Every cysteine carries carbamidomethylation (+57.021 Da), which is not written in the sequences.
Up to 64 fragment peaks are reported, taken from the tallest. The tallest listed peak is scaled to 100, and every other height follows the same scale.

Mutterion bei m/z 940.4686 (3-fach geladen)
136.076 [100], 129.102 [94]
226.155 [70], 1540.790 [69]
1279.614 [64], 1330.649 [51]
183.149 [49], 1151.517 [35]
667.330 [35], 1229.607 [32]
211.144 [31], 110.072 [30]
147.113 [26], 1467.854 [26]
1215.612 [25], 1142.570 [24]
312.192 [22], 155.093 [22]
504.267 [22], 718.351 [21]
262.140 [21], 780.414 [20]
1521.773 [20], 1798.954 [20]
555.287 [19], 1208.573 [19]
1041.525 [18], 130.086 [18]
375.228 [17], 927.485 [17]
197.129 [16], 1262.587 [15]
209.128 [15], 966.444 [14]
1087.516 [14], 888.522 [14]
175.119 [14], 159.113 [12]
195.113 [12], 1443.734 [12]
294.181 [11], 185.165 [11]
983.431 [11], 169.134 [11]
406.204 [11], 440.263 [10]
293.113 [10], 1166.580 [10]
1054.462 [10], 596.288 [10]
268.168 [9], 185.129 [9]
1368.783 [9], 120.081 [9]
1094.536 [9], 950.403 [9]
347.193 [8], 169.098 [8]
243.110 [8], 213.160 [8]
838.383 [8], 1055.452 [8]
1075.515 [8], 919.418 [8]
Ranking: {"KPPPPNM[Oxidation]STQNAPLTSTNFLYELDK": "very high"}
Theoretical neutral mass: 2818.3847 Da | Matched intensity: 68% | Bonds covered: 16 of 24 | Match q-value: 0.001 | Neutral mass: 2818.384 Da | Order not fixed by the main ion series: K1-P2, P3-Q10
Fragment annotation:
- 147.113: y1
- 262.140: y2
- 375.228: y3
- 504.267: y4
- 667.330: y5
- 780.414: y6
- 927.485: y7
- 1041.525: y8
- 1142.570: y9
- 1229.607: y10
- 1330.649: y11
- 1443.734: y12
- 1540.790: y13
- 226.155: b2
- 1094.536: b10
- 1208.573: b11
- 1279.614: b12
- 129.102: y1-18
- 130.086: y1-17
- 209.128: b2-17
- 1215.612: b12-64
- 1262.587: b12-17
- 169.098: internal-AP
- 183.149: internal-PL-28
- 195.113: internal-PP
- 211.144: internal-PL
- 243.110: internal-QN
- 293.113: internal-YE
- 294.181: internal-PLT-18
- 312.192: internal-PLT
- 120.081: immonium F
- 136.076: immonium Y

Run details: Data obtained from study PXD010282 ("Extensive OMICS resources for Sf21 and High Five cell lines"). The study covers Spodoptera frugiperda and Trichoplusia ni. Recorded for this sample: strain: Sf21; material: cells; extract: tryptic peptides, high pH reversed-phase prefractionated; method: MaxQuant Andromeda peak list, HCD FTMS. The proteins had been digested by trypsin. The software merged each recognised isotope cluster into one peak at charge 1.